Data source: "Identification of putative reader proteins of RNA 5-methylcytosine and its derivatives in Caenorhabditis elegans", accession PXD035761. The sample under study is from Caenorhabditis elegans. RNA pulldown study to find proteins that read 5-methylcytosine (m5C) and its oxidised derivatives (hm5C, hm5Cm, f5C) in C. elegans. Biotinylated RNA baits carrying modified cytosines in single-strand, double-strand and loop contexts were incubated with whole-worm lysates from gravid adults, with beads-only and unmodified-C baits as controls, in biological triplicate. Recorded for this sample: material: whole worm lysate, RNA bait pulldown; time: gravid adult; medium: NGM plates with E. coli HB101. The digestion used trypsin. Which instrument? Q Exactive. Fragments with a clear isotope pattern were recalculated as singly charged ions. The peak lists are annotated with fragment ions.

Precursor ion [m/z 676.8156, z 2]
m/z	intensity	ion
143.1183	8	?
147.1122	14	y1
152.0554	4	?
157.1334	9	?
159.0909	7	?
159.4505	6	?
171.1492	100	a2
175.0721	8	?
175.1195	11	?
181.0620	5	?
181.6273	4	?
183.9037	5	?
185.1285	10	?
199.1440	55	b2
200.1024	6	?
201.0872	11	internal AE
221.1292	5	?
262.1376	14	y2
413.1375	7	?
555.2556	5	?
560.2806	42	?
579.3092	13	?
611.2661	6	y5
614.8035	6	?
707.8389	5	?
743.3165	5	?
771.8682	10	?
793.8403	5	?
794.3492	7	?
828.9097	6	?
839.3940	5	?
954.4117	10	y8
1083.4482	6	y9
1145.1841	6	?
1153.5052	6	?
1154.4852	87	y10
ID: VVAEDDLYGEN(deam)K
Posterior probability: 0.99
Lower-ranked matches: none close
Modified residues: deamidation on N11
Molecular formula: C58H89N13O24
Error: +1.7 ppm
Matched intensity: 58%
Backbone bonds with an ion: 6 of 11
Protein match: RRM domain-containing protein (rbmx-2, Q18318)
Residues: 224-235
Protein's organism: Caenorhabditis elegans
Observed mass: 1351.617 Da